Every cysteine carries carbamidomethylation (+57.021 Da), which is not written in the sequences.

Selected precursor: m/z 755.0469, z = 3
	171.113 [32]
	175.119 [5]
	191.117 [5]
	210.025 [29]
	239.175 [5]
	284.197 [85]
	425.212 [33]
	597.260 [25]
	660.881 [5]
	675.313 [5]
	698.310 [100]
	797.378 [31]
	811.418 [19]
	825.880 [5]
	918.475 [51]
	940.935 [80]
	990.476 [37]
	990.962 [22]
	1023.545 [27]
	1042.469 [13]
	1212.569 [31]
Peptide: GLLVTELMGHGLNMVTGDYSR, secure, 99%
Modified residues: none; Elemental formula: C97H159N27O31S2; Theoretical neutral mass: 2262.1137 Da; Precursor error: +2.3 ppm; Explained intensity: 75%; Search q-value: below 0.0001; Observed mass: 2262.119 Da; Residues the ladder does not order: G1-L2, T5-E6, L7-G9, G11-L12, N13-M14, G17-D18, Y19-S20
Identified fragments: 175.119 -> y_1 +R, 425.212 -> y_3 +YS, 597.260 -> y_5 +GD, 698.310 -> y_6 +T, 797.378 -> y_7 +V, 1042.469 -> y_9 +NM, 1212.569 -> y_11 +GL, 675.313 -> y_12++ +H, 825.880 -> y_15++ +LMG, 940.935 -> y_17++ +TE, 990.476 -> y_18++ +V, 171.113 -> b_2 +GL, 284.197 -> b_3 +L

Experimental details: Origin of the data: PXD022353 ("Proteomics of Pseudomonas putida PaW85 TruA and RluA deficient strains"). The sample was obtained from Pseudomonas putida KT2440. Conditions of this sample: strain: PaW85 (KT2440 isogenic); material: whole cells; genotype: rluA deletion; medium: M9 glucose + casamino acids; time: mid-log phase. Digestion was done with trypsin. MS used: LTQ Orbitrap XL.